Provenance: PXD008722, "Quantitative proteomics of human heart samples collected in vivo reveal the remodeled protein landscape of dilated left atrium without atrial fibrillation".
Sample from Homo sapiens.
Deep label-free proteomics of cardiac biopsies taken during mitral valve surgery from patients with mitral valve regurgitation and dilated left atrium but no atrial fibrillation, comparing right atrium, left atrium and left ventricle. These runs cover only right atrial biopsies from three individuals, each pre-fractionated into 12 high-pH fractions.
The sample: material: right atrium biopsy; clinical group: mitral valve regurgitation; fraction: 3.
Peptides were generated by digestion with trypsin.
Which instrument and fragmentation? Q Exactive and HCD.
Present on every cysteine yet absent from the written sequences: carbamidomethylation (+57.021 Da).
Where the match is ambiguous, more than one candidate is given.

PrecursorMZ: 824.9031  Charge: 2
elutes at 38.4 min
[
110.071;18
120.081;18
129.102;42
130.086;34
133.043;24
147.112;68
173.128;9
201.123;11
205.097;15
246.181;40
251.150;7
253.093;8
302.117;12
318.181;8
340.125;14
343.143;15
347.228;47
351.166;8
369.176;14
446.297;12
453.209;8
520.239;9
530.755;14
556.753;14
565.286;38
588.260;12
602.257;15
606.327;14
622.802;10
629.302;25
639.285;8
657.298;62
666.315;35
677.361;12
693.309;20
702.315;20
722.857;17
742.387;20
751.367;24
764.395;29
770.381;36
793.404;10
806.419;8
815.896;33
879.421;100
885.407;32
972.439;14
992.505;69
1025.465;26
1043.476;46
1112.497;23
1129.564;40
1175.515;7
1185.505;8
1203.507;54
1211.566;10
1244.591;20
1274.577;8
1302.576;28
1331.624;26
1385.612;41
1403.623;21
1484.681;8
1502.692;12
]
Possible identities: {"FGISDHIDSACVTVK": 0.99}
Chemical formula: C71H113N19O24S; Calculated monoisotopic mass: 1647.7927 Da; Precursor error: -0.6 ppm; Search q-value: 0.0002; From protein: Titin (TTN, Q8WZ42); Location: 27577-27591; Protein's organism: Homo sapiens; Observed mass: 1647.792 Da; Stretches of unproven order: none
Peak labels: y1 (147.112) | y2 (246.181) | y3 (347.228) | y4 (446.297) | y5 (606.327) | y6 (677.361) | y7 (764.395) | y8 (879.421) | y9 (992.505) | y10 (1129.564) | y10^2 (565.286) | y11 (1244.591) | y11^2 (622.802) | y12 (1331.624) | y12^2 (666.315) | y13^2 (722.857) | y14^2 (751.367) | b2 (205.097) | b3 (318.181) | b5 (520.239) | b6 (657.298) | b7 (770.381) | b8 (885.407) | b9 (972.439) | b10 (1043.476) | b11 (1203.507) | b11^2 (602.257) | b12 (1302.576) | b13 (1403.623) | b13^2 (702.315) | b14 (1502.692) | y1-H2O (129.102) | y1-NH3 (130.086) | b6-H2O (639.285) | b10-H2O (1025.465) | b11-H2O (1185.505) | b13-H2O (1385.612) | b13-H2O^2 (693.309) | b14-H2O (1484.681) | a6 (629.302) | a7 (742.387) | a11 (1175.515) | a12 (1274.577) | prec-H2O^2 (815.896) | internal IS-CO (173.128) | internal IS (201.123) | internal HI (251.150) | internal DH (253.093) | internal SDH (340.125) | internal ISDH (453.209) | immonium H (110.071) | immonium F (120.081) | immonium C(cam) (133.043)